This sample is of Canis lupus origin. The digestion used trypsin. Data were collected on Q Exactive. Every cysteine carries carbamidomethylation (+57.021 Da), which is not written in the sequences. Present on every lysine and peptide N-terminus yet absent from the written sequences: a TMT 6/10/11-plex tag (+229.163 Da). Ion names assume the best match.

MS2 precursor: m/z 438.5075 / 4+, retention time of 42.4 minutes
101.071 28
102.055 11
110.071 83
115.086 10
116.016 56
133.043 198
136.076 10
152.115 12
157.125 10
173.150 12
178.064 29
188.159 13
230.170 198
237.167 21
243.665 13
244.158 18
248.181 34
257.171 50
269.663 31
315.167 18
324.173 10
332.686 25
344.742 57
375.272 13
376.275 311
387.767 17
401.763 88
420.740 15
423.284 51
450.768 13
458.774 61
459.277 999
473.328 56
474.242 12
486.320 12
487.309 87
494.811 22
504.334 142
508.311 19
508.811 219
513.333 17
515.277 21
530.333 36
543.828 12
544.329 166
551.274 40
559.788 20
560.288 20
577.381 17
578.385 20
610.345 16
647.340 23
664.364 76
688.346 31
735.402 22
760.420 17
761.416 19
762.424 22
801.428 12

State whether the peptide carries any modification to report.
No, nothing to report.

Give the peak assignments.
101.071 = imm Q, 133.043 = imm C(cam), 230.170 = whole tag, 244.158 = y2-NH3^2, 324.173 = y3-NH3^2, 332.686 = y3^2, 344.742 = b2^2, 376.275 = y1, 401.763 = b3^2, 450.768 = b4-NH3^2, 459.277 = b4^2, 486.320 = y2-H2O, 487.309 = y2-NH3, 504.334 = y2, 508.811 = b5^2, 544.329 = b6^2, 647.340 = y3-NH3, 664.364 = y3, 735.402 = y4

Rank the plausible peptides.
  TKNDVACQK - confident

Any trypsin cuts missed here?
1 (after K2).